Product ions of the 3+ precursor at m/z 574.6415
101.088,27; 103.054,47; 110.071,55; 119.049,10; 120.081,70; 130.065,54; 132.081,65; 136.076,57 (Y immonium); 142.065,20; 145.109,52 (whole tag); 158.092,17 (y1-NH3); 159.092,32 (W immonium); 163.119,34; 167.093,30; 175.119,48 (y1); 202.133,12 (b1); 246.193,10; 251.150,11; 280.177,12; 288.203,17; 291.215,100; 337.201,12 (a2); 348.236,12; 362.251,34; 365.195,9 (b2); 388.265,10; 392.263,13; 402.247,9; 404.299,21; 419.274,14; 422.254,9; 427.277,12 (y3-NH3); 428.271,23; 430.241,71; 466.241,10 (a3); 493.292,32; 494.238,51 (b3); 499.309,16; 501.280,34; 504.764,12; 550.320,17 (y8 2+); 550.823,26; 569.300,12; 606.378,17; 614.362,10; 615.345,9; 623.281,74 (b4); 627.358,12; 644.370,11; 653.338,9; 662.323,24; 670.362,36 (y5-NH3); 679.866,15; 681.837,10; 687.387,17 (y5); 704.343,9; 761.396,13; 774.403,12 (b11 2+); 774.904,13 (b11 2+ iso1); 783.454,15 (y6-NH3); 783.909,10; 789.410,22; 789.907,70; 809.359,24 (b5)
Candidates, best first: {"(itraq4)-GYEEWLLNEIRR": 0.99}
Mods: an iTRAQ 4-plex tag on the N-terminus | Chemical formula: C75[13C]3H120N21[15N]O22 | Explained intensity: 31% | Cleavages seen: 7 of 11 | Residues the ladder does not order: N8-R11

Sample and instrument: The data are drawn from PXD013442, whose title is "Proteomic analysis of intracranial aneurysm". The biological source of the sample is Homo sapiens. The study examines the proteomic basis of intracranial aneurysm formation, rupture and subsequent cerebral vasospasm. Pooled brain vessel tissue and serum from three patient subgroups with intracranial aneurysm and a control group without cerebrovascular disorder were compared by iTRAQ labelling, with each run holding all four groups. Digest: trypsin. These are HCD spectra acquired on LTQ Orbitrap.